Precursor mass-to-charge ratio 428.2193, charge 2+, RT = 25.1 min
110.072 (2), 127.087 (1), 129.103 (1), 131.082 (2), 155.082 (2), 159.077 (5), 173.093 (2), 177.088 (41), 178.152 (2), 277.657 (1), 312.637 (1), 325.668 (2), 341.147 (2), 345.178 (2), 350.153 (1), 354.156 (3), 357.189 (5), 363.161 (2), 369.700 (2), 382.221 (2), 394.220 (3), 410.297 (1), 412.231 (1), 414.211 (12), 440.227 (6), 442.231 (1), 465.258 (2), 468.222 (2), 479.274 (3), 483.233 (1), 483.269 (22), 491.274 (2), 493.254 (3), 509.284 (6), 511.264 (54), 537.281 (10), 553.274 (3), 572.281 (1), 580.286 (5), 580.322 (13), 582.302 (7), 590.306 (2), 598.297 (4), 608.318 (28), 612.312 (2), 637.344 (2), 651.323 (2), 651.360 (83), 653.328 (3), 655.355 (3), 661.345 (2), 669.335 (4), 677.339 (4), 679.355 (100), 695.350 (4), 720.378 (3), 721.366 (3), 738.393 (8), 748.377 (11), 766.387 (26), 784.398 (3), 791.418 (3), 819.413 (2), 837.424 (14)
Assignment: AERGPPASA
Probability: 99%
Modifications: none
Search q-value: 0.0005
Organism: Homo sapiens
Measured neutral mass: 854.424 Da
Order not shown by the fragments: none
Identified fragments:
y2+ +SA	177.09
y4+ +PA	345.18
y5+ +P	442.23
y7+ +RG	655.36
y8+ +E	784.40
b3+ +AER	357.19
b4+ +G	414.21
b5+ +P	511.26
b6+ +P	608.32
b7+ +A	679.36
b8+ +S	766.39
y2-H2O+	159.08
y7-H2O+	637.34
b5-H2O+	493.25
b6-H2O+	590.31
b7-H2O+	661.35
b8-H2O+	748.38
a2+	173.09
a5+	483.27
a6+	580.32
a7+	651.36
a8+	738.39
internal GP-CO	127.09
internal GP	155.08
internal ERGP	440.23

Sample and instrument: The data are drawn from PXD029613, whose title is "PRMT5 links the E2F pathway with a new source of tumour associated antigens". The sample is from Homo sapiens. Peptides analyzed as is, no protease digest. Instrument for these spectra: Orbitrap Fusion Lumos.